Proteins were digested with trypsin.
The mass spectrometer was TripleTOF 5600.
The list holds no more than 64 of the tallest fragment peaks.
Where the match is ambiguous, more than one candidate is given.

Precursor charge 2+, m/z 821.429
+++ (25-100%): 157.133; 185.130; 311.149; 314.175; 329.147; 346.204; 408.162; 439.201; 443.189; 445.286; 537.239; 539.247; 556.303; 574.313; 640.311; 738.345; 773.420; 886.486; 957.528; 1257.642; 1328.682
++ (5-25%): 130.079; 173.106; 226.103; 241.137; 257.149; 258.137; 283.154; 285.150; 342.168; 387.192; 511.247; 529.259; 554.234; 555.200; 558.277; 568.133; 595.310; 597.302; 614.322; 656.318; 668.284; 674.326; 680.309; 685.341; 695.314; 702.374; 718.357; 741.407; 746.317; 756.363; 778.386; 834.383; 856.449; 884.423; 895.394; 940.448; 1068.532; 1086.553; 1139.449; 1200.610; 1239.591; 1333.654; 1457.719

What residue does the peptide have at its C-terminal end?
It is lysine (K).

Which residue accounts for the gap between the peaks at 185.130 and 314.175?
Peak-to-peak difference 129.045; matches glutamate (E), residue mass 129.043.

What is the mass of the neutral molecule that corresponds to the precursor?
1640.843 Da, which is the difference m/z − 1.00728 multiplied by 2.

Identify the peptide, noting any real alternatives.
ALEAGNEALAQEVAQK 99%

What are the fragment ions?
a2 157.13, b2 185.13, b3 314.18, internal-AQE 329.15, y3 346.20, b6-NH3 539.25, y5-H2O 556.30, y5 574.31, y13-NH3++ 656.32, b7-NH3 668.28, y6-NH3 685.34, y6 702.37, b8-H2O 738.35, b8 756.36, y7 773.42, y8 886.49, y9 957.53, b11 1068.53, y11 1200.61, y12 1257.64, y13 1328.68, y14 1457.72

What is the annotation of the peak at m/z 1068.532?
That peak, m/z 1068.532, is b11: the first 11 residues (ALEAGNEALAQ), charge 1+.

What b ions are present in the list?
b2, b3, b8 and b11.

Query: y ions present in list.
y3, y5, y6, y7, y8, y9, y11, y12, y13 and y14.

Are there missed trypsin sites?
Zero missed sites.